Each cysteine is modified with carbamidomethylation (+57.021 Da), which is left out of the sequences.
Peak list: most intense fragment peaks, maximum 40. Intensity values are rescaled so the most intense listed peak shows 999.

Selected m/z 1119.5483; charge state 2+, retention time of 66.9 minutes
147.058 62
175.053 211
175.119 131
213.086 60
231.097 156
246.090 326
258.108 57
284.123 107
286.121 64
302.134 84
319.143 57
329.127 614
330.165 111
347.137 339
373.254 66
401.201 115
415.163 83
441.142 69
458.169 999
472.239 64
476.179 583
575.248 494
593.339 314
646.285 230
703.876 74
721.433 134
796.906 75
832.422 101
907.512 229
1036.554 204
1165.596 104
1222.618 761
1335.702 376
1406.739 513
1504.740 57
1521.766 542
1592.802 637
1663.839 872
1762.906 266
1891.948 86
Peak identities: a1+ (147.058), b1+ (175.053), y1+ (175.119), internal TE-H2O (213.086), internal TE (231.097), b2+ (246.090), internal AAD (258.108), internal ATE-H2O (284.123), internal ATE (302.134), a3+ (319.143), b3-H2O+ (329.127), internal TEV (330.165), b3+ (347.137), y3+ (373.254), internal ATEV (401.201), b4-H2O+ (458.169), b4+ (476.179), b5+ (575.248), y5+ (593.339), b6+ (646.285), y12++ (703.876), y6+ (721.433), y14++ (796.906), y15++ (832.422), y7+ (907.512), y8+ (1036.554), y9+ (1165.596), y10+ (1222.618), y11+ (1335.702), y12+ (1406.739), y13-NH3+ (1504.740), y13+ (1521.766), y14+ (1592.802), y15+ (1663.839), y16+ (1762.906), y17+ (1891.948)
Suggested sequence: [Carbamyl]-MATEVAADALGEEWKGYVVR [0.99]
Elemental formula: C98H152N26O32S
Bonds covered: 17 of 19
Protein match: Small ribosomal subunit protein eS6 (RPS6, P62753)
Taxon: Homo sapiens
Precursor neutral mass: 2237.082 Da

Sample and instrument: organism=Homo sapiens. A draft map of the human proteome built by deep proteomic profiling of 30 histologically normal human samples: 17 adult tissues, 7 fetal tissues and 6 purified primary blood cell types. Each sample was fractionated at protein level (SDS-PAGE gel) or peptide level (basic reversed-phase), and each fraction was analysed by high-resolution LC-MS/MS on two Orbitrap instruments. Experimental condition: clinical group: histologically normal; time: fetal; material: testis; extract: basic reversed-phase peptide fractionation; method: basic reversed-phase fractionation, LTQ Orbitrap Elite; fraction: 07. Enzyme used for proteolysis: trypsin. Fragmented using HCD.